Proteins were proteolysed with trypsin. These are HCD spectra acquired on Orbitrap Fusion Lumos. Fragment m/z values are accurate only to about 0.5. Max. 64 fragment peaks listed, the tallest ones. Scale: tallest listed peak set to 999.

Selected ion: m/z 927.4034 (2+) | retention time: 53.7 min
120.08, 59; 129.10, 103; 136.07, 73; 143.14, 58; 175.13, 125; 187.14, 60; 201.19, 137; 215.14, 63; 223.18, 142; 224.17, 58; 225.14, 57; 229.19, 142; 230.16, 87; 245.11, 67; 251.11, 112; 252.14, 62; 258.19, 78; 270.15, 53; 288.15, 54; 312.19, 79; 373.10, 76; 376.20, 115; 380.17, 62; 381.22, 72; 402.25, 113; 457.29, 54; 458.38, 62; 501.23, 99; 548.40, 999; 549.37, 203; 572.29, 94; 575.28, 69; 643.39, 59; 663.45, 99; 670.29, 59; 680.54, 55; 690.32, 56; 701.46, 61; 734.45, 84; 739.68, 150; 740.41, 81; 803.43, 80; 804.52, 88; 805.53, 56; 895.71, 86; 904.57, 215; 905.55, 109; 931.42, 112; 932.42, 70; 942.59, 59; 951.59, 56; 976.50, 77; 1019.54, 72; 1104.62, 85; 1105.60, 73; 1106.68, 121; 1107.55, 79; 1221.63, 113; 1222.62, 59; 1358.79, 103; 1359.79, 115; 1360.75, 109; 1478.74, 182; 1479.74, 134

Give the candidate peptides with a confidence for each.
1. DLM(ox)PC(cam)DSDGLADPYIR [99%]

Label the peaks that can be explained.
136.07: Y immonium | 175.13: y1 | 201.19: a2 | 229.19: b2 | 288.15: y2 | 376.20: b3 | 548.40: y4 | 549.37: y4 M+1 | 663.45: y5 | 734.45: y6 | 804.52: y14-H2O²⁺ | 904.57: y8 | 905.55: y8 M+1 | 1019.54: y9 | 1106.68: y10 | 1107.55: y10 M+1 | 1221.63: y11 | 1222.62: y11 M+1 | 1478.74: y13 | 1479.74: y13 M+1

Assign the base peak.
The ion at m/z 548.40 is y4, corresponding to the last 4 residues (PYIR), charge 1+.